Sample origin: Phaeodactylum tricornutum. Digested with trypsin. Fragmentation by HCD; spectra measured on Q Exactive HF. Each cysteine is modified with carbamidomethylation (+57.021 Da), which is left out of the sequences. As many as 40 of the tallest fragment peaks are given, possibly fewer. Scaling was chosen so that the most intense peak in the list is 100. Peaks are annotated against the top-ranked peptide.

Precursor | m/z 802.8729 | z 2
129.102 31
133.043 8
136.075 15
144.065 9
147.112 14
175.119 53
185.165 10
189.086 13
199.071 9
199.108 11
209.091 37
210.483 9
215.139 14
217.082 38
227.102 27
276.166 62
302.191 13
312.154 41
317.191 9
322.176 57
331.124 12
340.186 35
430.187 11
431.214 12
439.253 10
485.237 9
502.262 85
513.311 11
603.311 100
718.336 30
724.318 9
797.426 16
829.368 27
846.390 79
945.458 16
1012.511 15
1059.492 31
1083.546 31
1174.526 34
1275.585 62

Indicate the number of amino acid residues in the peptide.
14 residues in total.

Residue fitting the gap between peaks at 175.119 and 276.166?
The gap comes to 101.047. The residue that fits is threonine (T), residue mass 101.048.

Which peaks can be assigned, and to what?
[(175.119, "y1 +R"), (276.166, "y2 +T"), (502.262, "y4 +PE"), (603.311, "y5 +T"), (718.336, "y6 +D"), (846.390, "y7 +Q"), (945.458, "y8 +V"), (1059.492, "y9 +N"), (1174.526, "y10 +D"), (1275.585, "y11 +T"), (217.082, "b2 +DT"), (431.214, "b4 +IT"), (485.237, "y4-NH3"), (829.368, "y7-NH3"), (199.071, "b2-H2O"), (312.154, "b3-H2O"), (189.086, "a2"), (199.108, "int. TP"), (209.091, "int. PE-H2O"), (215.139, "int. TI"), (227.102, "int. PE"), (331.124, "int. TDN")]

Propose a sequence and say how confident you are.
DTITDNVQDTPETR (confidence 99%)

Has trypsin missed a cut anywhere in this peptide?
No missed cleavages.